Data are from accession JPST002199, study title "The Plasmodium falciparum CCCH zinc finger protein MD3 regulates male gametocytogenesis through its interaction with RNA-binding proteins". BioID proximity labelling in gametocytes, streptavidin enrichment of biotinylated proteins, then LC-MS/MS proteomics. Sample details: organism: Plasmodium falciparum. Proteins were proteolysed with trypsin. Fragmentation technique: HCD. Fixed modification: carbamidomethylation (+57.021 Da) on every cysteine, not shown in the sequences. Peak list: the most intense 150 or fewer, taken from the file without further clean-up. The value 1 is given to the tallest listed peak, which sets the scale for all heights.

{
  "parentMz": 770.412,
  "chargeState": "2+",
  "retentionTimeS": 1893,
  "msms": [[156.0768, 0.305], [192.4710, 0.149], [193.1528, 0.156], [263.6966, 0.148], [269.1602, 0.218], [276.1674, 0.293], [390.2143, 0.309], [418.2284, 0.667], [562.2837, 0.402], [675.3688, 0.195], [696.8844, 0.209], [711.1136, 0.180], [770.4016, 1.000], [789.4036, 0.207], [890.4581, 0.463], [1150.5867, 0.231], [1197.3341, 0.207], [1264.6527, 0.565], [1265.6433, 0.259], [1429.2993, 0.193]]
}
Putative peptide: FKNFLTNIGSPSSK (firm)
Molecular formula: C70H110N18O21; Matched intensity: 52%; Neutral mass: 1538.809 Da; Residues the ladder does not order: F4-L5, G9-S10, P11-K14
Annotated peaks: {"276.1674": "b2", "390.2143": "b3", "418.2284": "y4", "562.2837": "y6", "675.3688": "y7", "696.8844": "y13^2+", "789.4036": "y8", "890.4581": "y9", "1264.6527": "y12"}